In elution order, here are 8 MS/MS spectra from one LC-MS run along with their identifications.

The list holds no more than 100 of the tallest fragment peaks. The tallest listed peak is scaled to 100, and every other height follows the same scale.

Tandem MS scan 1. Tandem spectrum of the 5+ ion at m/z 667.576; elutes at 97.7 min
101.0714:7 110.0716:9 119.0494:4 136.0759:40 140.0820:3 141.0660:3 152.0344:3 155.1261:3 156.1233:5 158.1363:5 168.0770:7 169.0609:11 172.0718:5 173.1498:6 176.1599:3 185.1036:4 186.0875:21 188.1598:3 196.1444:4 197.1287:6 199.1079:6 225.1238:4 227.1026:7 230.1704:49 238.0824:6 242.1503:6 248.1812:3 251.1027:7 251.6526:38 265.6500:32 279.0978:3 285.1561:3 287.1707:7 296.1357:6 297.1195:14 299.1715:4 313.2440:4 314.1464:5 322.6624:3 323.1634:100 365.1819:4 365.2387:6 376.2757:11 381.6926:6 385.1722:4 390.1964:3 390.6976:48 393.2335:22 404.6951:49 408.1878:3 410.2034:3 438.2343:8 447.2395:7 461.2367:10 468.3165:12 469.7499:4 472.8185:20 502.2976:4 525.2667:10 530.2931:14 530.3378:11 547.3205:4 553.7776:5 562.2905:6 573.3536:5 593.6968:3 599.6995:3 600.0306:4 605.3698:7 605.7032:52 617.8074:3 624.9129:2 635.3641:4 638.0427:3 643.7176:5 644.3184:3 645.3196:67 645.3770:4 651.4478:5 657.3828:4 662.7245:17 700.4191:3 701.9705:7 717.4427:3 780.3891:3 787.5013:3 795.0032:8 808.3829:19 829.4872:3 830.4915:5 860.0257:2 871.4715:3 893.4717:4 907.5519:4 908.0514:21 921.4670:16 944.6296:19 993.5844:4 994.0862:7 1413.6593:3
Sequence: [TMT6plex]-YHDYLQGQIGNPEGETK[TMT6plex]PNK[TMT6plex]K[TMT6plex] as its M+1 isotope 99%
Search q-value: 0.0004
Neutral mass: 3332.844 Da (M+1 peak)
Fragment ions:
| m/z | ion |
|---|---|
| 101.0714 | imm Q |
| 110.0716 | imm H |
| 136.0759 | imm Y |
| 172.0718 | internal GN |
| 186.0875 | internal QG |
| 199.1079 | internal PE-CO |
| 227.1026 | internal PE |
| 230.1704 | whole tag |
| 242.1503 | internal LQ |
| 251.1027 | internal DY-CO |
| 265.6500 | b2 2+ |
| 279.0978 | internal DY |
| 285.1561 | internal IGN |
| 299.1715 | internal LQG |
| 314.1464 | internal QGQ |
| 323.1634 | b3 2+ |
| 365.2387 | a1 |
| 376.2757 | y1 |
| 393.2335 | b1 |
| 404.6951 | b4 2+ |
| 461.2367 | b5 2+ |
| 468.3165 | y6 3+ |
| 472.8185 | y4 2+ |
| 502.2976 | a2 |
| 525.2667 | b6 2+ |
| 530.2931 | b2 |
| 530.3378 | y8 3+ |
| 553.7776 | b7 2+ |
| 573.3536 | y9 3+ |
| 605.7032 | y10 3+ |
| 617.8074 | b8 2+ |
| 643.7176 | y11 3+ |
| 645.3196 | b3 |
| 645.3770 | internal GETK[TMT6plex] |
| 651.4478 | y5 2+ |
| 662.7245 | y12 3+ |
| 700.4191 | y13 3+ |
| 701.9705 | y6 2+ |
| 780.3891 | a4 |
| 795.0032 | y8 2+ |
| 808.3829 | b4 |
| 871.4715 | internal PEGETK[TMT6plex] |
| 893.4717 | a5 |
| 908.0514 | y10 2+ |
| 921.4670 | b5 |
| 944.6296 | y4 |
| 993.5844 | y12 2+ |
| 994.0862 | y12 2+ isotope |

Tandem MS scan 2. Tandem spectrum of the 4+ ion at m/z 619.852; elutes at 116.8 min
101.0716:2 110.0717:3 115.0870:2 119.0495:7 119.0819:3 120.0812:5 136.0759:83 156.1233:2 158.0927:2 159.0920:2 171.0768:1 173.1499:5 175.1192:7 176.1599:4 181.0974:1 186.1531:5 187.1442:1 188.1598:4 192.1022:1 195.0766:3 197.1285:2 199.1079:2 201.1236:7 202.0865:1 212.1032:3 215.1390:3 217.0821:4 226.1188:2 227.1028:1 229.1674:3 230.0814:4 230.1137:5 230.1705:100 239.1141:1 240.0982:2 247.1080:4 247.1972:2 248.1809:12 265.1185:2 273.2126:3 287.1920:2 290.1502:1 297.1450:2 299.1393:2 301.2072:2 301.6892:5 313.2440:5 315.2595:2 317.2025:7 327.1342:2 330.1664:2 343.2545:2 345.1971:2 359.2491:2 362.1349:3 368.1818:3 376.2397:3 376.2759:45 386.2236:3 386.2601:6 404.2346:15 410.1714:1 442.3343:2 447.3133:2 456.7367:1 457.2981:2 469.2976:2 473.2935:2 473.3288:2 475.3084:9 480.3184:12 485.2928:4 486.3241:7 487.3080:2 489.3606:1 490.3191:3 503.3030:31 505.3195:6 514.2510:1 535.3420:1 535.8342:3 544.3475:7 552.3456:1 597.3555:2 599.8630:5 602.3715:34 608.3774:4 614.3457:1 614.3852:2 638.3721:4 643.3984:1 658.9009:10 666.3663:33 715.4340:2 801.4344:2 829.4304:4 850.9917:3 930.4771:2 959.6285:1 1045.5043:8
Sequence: [TMT6plex]-SSVYYTDITQQK[TMT6plex]PEK[TMT6plex] as its M+2 isotope 99%
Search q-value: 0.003
Neutral mass: 2475.379 Da (M+2 peak)
Fragment ions:
| m/z | ion |
|---|---|
| 101.0716 | imm Q |
| 136.0759 | imm Y |
| 187.1442 | internal IT-CO |
| 197.1285 | internal IT-H2O |
| 199.1079 | internal PE-CO |
| 212.1032 | internal TQ-H2O |
| 215.1390 | internal IT |
| 217.0821 | internal TD |
| 227.1028 | internal PE |
| 230.1137 | internal TQ |
| 230.1705 | whole tag |
| 247.1080 | internal YT-H2O |
| 265.1185 | internal YT |
| 299.1393 | internal YY-CO |
| 301.6892 | y3 2+ |
| 317.2025 | b1 |
| 327.1342 | internal YY |
| 330.1664 | internal TDI |
| 359.2491 | y1-NH3 |
| 376.2397 | a2 |
| 376.2759 | y1 |
| 386.2236 | b2-H2O |
| 404.2346 | b2 |
| 475.3084 | a3 |
| 480.3184 | y4 2+ |
| 485.2928 | b3-H2O |
| 486.3241 | internal QK[TMT6plex] |
| 487.3080 | y2-H2O |
| 503.3030 | b3 |
| 505.3195 | y2 |
| 535.3420 | y5-H2O 2+ |
| 535.8342 | y5-NH3 2+ |
| 544.3475 | y5 2+ |
| 599.8630 | y6-NH3 2+ |
| 602.3715 | y3 |
| 608.3774 | y6 2+ |
| 614.3852 | internal QQK[TMT6plex] |
| 638.3721 | a4 |
| 658.9009 | y7 2+ |
| 666.3663 | b4 |
| 715.4340 | internal TQQK[TMT6plex] |
| 801.4344 | a5 |
| 829.4304 | b5 |
| 930.4771 | b6 |
| 959.6285 | y4 |
| 1045.5043 | b7 |

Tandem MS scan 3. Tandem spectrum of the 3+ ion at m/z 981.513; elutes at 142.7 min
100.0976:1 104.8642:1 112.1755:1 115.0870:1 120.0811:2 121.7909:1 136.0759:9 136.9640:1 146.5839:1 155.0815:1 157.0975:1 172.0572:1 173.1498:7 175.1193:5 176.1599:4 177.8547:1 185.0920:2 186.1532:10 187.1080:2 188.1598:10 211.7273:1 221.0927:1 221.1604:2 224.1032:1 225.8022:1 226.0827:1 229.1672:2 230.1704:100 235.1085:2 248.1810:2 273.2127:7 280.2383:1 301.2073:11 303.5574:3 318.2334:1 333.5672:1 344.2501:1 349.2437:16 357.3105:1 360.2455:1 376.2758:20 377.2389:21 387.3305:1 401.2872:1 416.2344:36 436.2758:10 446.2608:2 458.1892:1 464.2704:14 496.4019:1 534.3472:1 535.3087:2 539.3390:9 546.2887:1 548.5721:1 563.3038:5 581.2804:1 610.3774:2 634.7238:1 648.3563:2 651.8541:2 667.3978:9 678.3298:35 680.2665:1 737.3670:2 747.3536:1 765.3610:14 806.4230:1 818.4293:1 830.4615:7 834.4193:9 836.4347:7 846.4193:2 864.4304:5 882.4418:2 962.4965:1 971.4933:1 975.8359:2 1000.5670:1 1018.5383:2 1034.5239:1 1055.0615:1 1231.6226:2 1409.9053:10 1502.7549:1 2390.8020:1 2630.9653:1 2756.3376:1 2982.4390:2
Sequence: [TMT6plex]-FSPSGEIAGARPGENQNGIYGAYK[TMT6plex] as its M+1 isotope 98%
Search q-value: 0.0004
Neutral mass: 2941.517 Da (M+1 peak)
Fragment ions:
| m/z | ion |
|---|---|
| 120.0811 | imm F |
| 136.0759 | imm Y |
| 230.1704 | whole tag |
| 349.2437 | a1 |
| 376.2758 | y1 |
| 377.2389 | b1 |
| 436.2758 | a2 |
| 446.2608 | b2-H2O |
| 464.2704 | b2 |
| 539.3390 | y2 |
| 610.3774 | y3 |
| 648.3563 | b4 |
| 651.8541 | b11 2+ |
| 667.3978 | y4 |
| 806.4230 | a6 |
| 830.4615 | y5 |
| 834.4193 | b6 |
| 962.4965 | y16 2+ |
| 971.4933 | b17 2+ |
| 1000.5670 | y7 |
| 1018.5383 | b8 |

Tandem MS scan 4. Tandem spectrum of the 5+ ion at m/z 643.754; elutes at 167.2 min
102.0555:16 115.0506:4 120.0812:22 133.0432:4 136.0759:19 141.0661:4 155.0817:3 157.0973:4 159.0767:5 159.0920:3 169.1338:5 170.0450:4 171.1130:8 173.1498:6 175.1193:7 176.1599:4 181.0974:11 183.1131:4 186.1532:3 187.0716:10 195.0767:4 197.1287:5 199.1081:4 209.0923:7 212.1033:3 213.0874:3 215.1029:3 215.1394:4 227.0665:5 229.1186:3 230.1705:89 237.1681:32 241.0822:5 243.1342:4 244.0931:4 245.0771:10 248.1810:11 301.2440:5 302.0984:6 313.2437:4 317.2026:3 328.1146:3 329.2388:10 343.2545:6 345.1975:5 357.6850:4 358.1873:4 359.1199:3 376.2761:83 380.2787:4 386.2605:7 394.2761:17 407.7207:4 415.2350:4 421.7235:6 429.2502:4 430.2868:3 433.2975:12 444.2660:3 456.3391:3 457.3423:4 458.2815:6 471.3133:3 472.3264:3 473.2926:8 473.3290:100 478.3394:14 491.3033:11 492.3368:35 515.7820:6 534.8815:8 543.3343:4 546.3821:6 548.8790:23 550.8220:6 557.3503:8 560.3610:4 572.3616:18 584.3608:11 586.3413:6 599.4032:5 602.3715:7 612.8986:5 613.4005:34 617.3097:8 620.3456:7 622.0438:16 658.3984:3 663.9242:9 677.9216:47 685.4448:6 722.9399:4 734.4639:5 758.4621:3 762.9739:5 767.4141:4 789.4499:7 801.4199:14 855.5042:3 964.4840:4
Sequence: [TMT6plex]-VTK[TMT6plex]PVIEEIGGEDGEVDETGVEPK[TMT6plex] as its M+1 isotope 99%
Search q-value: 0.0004
Neutral mass: 3213.734 Da (M+1 peak)
Fragment ions:
| m/z | ion |
|---|---|
| 102.0555 | imm E |
| 115.0506 | internal GG |
| 141.0661 | internal TG-H2O |
| 157.0973 | internal GV |
| 159.0767 | internal TG |
| 169.1338 | internal PV-CO |
| 171.1130 | internal IG |
| 187.0716 | internal GE |
| 197.1287 | internal PV |
| 215.1029 | internal VD |
| 215.1394 | internal IE-CO |
| 227.0665 | internal ED-H2O |
| 229.1186 | internal EV |
| 230.1705 | whole tag |
| 237.1681 | y2 2+ |
| 243.1342 | internal IE |
| 244.0931 | internal GGE |
| 245.0771 | internal ED |
| 301.2440 | a1 |
| 302.0984 | internal GED |
| 329.2388 | b1 |
| 359.1199 | internal GGED |
| 376.2761 | y1 |
| 394.2761 | b3 2+ |
| 430.2868 | b2 |
| 473.3290 | y2 |
| 492.3368 | b5 2+ |
| 548.8790 | b6 2+ |
| 584.3608 | y3-H2O |
| 602.3715 | y3 |
| 613.4005 | b7 2+ |
| 677.9216 | b8 2+ |
| 734.4639 | b9 2+ |
| 758.4621 | y5 |
| 762.9739 | b10 2+ |

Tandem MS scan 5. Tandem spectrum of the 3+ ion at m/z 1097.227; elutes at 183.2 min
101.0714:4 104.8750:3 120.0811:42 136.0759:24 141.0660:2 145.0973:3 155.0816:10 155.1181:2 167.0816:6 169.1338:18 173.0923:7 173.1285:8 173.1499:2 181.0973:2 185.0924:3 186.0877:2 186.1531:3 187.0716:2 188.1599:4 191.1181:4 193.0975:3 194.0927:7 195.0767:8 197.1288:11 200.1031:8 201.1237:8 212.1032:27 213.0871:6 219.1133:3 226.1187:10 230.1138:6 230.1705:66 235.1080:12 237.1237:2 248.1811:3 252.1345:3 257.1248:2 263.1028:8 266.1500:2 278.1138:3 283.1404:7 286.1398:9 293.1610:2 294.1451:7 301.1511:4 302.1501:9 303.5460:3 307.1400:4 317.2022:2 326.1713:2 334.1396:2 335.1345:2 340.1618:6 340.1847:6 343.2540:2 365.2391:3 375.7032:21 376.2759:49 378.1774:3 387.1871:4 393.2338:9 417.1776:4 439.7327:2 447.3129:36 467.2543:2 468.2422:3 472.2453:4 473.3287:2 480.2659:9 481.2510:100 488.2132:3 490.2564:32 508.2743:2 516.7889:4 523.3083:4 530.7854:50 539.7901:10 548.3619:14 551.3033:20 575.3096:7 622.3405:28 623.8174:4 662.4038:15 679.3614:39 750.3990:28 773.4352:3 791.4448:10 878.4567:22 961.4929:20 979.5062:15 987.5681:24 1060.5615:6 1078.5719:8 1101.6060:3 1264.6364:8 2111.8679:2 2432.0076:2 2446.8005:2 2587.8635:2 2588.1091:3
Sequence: [TMT6plex]-YSAAGAQTVADFATAGAAGGGYNPVENTAK[TMT6plex] as its M+1 isotope 99%
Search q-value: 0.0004
Neutral mass: 3288.659 Da (M+1 peak)
Fragment ions:
| m/z | ion |
|---|---|
| 101.0714 | imm Q |
| 120.0811 | imm F |
| 136.0759 | imm Y |
| 145.0973 | internal AT-CO |
| 155.0816 | internal AT-H2O |
| 169.1338 | internal PV-CO |
| 173.0923 | internal AT |
| 173.1285 | internal TV-CO |
| 186.0877 | internal AGG |
| 187.0716 | internal AD |
| 191.1181 | internal FA-CO |
| 197.1288 | internal PV |
| 200.1031 | internal AQ |
| 201.1237 | internal TV |
| 212.1032 | internal NP |
| 219.1133 | internal FA |
| 230.1138 | internal QT |
| 230.1705 | whole tag |
| 235.1080 | internal DF-CO |
| 257.1248 | internal GAQ |
| 263.1028 | internal DF |
| 278.1138 | internal YN |
| 283.1404 | internal AQT-H2O |
| 286.1398 | internal VAD |
| 301.1511 | internal AQT |
| 326.1713 | internal PVE |
| 334.1396 | internal ADF |
| 335.1345 | internal GYN |
| 365.2391 | a1 |
| 376.2759 | y1 |
| 387.1871 | internal TVAD |
| 393.2338 | b1 |
| 447.3129 | y2 |
| 480.2659 | b2 |
| 523.3083 | a3 |
| 548.3619 | y3 |
| 551.3033 | b3 |
| 622.3405 | b4 |
| 662.4038 | y4 |
| 679.3614 | b5 |
| 750.3990 | b6 |
| 773.4352 | y5-H2O |
| 791.4448 | y5 |
| 878.4567 | b7 |
| 961.4929 | b8-H2O |
| 979.5062 | b8 |
| 987.5681 | y7 |
| 1060.5615 | b9-H2O |
| 1078.5719 | b9 |
| 1101.6060 | y8 |
| 1264.6364 | b11 |

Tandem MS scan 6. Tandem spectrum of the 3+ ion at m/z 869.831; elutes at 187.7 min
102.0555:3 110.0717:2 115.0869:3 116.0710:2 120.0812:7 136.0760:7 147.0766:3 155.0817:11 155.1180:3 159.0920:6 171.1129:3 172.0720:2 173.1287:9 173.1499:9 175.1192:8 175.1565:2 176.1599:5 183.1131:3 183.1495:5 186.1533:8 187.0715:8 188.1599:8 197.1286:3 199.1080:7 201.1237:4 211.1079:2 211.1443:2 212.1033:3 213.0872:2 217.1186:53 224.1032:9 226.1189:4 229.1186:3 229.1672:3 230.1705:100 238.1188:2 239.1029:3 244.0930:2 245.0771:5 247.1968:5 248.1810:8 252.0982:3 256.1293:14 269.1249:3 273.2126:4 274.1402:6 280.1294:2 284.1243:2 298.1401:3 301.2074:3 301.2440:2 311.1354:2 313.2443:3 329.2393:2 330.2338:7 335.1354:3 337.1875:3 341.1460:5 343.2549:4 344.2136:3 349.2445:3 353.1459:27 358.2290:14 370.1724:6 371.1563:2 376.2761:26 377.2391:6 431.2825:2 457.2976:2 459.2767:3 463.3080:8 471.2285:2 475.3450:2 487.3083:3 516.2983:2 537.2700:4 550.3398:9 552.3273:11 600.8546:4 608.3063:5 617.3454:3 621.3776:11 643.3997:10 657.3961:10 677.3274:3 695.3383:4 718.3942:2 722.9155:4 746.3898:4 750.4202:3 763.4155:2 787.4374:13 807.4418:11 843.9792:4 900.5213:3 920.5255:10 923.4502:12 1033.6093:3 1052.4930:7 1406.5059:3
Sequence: [TMT6plex]-QTGTEK[TMT6plex]PIMEILGEASSK[TMT6plex] as its M+1 isotope 99%
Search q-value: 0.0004
Neutral mass: 2606.471 Da (M+1 peak)
Fragment ions:
| m/z | ion |
|---|---|
| 102.0555 | imm E |
| 230.1705 | whole tag |
| 330.2338 | a1 |
| 358.2290 | b1 |
| 376.2761 | y1 |
| 431.2825 | a2 |
| 459.2767 | b2 |
| 463.3080 | y2 |
| 471.2285 | internal PIME |
| 516.2983 | b3 |
| 550.3398 | y3 |
| 552.3273 | b6 2+ |
| 600.8546 | b7 2+ |
| 617.3454 | b4 |
| 621.3776 | y4 |
| 657.3961 | b8 2+ |
| 718.3942 | a5 |
| 722.9155 | b9 2+ |
| 746.3898 | b5 |
| 750.4202 | y5 |
| 787.4374 | b10 2+ |
| 807.4418 | y6 |
| 843.9792 | b11 2+ |
| 900.5213 | b12 2+ |
| 920.5255 | y7 |
| 1033.6093 | y8 |

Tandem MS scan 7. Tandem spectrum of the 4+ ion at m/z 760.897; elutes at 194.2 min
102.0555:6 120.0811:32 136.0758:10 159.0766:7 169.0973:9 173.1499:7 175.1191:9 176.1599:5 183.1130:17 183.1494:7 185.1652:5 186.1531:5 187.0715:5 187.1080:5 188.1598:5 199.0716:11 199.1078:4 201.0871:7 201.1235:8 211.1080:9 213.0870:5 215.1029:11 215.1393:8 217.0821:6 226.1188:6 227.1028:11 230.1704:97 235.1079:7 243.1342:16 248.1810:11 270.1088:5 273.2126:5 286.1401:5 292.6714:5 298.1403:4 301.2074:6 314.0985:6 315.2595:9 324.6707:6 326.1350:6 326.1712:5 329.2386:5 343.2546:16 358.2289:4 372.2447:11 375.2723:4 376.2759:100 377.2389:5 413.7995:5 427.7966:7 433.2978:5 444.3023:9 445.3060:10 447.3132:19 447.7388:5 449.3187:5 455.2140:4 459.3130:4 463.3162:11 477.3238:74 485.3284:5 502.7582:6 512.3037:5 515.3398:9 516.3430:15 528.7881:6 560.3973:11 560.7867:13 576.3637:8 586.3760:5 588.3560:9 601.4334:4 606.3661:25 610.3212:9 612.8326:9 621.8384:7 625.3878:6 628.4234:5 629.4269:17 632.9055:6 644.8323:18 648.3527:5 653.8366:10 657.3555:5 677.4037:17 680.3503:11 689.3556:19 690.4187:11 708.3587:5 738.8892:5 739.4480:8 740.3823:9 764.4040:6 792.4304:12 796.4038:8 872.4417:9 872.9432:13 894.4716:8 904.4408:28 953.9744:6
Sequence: [TMT6plex]-RM[Oxidation]DFVPEVSAVDTDVIEVDAETK[TMT6plex] as its M+1 isotope 99%
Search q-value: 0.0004
Neutral mass: 3039.559 Da (M+1 peak)
Fragment ions:
| m/z | ion |
|---|---|
| 102.0555 | imm E |
| 120.0811 | imm F |
| 230.1704 | whole tag |
| 286.1401 | internal AVD |
| 324.6707 | b3 2+ |
| 326.1712 | internal VPE |
| 376.2759 | y1 |
| 447.7388 | b5 2+ |
| 459.3130 | y2-H2O |
| 477.3238 | y2 |
| 560.7867 | b7 2+ |
| 588.3560 | y3-H2O |
| 606.3661 | y3 |
| 610.3212 | b8 2+ |
| 644.8323 | b9-H2O 2+ |
| 653.8366 | b9 2+ |
| 677.4037 | y4 |
| 680.3503 | b10-H2O 2+ |
| 689.3556 | b10 2+ |
| 738.8892 | b11 2+ |
| 792.4304 | y5 |
| 796.4038 | b12 2+ |
| 894.4716 | b5 |
| 904.4408 | b14 2+ |
| 953.9744 | b15 2+ |

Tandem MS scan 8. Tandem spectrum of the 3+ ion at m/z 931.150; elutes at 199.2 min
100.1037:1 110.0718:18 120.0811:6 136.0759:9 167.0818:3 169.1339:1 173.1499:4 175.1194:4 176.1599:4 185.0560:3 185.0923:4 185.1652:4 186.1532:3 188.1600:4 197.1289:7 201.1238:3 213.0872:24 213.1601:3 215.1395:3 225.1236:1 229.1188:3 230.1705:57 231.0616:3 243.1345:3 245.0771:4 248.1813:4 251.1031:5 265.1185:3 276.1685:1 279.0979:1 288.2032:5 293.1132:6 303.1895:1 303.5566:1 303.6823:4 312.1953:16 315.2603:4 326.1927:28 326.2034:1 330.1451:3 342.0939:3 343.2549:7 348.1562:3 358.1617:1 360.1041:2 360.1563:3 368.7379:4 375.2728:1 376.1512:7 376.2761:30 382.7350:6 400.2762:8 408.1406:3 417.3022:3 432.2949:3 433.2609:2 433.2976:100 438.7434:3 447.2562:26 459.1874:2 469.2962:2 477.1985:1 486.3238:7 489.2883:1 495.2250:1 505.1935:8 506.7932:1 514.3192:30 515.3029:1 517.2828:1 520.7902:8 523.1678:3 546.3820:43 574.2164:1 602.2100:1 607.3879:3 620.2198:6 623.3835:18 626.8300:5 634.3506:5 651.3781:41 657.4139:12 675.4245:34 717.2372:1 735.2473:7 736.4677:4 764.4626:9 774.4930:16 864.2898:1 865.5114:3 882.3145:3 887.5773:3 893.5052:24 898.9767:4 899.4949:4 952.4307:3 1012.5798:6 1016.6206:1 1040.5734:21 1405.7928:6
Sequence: [TMT6plex]-IGNHIEFPDYEDDELVEIGK[TMT6plex] as its M+1 isotope 99%
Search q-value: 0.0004
Neutral mass: 2790.428 Da (M+1 peak)
Fragment ions:
| m/z | ion |
|---|---|
| 110.0718 | imm H |
| 120.0811 | imm F |
| 136.0759 | imm Y |
| 185.0923 | internal PD-CO |
| 185.1652 | internal LV-CO |
| 201.1238 | internal VE-CO |
| 213.0872 | internal PD |
| 213.1601 | internal LV |
| 215.1395 | internal IE-CO |
| 225.1236 | internal IE-H2O |
| 229.1188 | internal VE |
| 230.1705 | whole tag |
| 231.0616 | internal DD |
| 243.1345 | internal IE |
| 245.0771 | internal ED |
| 251.1031 | internal DY-CO |
| 265.1185 | internal YE-CO |
| 279.0979 | internal DY |
| 293.1132 | internal YE |
| 315.2603 | a1 |
| 326.1927 | b4 2+ |
| 342.0939 | internal EDD-H2O |
| 343.2549 | b1 |
| 358.1617 | internal DEL |
| 360.1041 | internal EDD |
| 360.1563 | internal FPD |
| 376.1512 | internal PDY |
| 376.2761 | y1 |
| 382.7350 | b5 2+ |
| 400.2762 | b2 |
| 408.1406 | internal DYE |
| 433.2976 | y2 |
| 438.7434 | b6-NH3 2+ |
| 447.2562 | b6 2+ |
| 486.3238 | a3 |
| 505.1935 | internal PDYE |
| 514.3192 | b3 |
| 520.7902 | b7 2+ |
| 523.1678 | internal DYED |
| 546.3820 | y3 |
| 620.2198 | internal PDYED |
| 623.3835 | a4 |
| 626.8300 | b9 2+ |
| 634.3506 | b4-NH3 |
| 651.3781 | b4 |
| 657.4139 | y4-H2O |
| 675.4245 | y4 |
| 735.2473 | internal PDYEDD |
| 736.4677 | a5 |
| 764.4626 | b5 |
| 774.4930 | y5 |
| 865.5114 | a6 |
| 887.5773 | y6 |
| 893.5052 | b6 |
| 952.4307 | b14 2+ |
| 1012.5798 | a7 |
| 1016.6206 | y7 |
| 1040.5734 | b7 |

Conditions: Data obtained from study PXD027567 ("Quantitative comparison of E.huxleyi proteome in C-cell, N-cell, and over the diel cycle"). The sample comes from Emiliania huxleyi. Proteins were digested with trypsin. The measurements used Q Exactive HF as the mass spectrometer and HCD for fragmentation.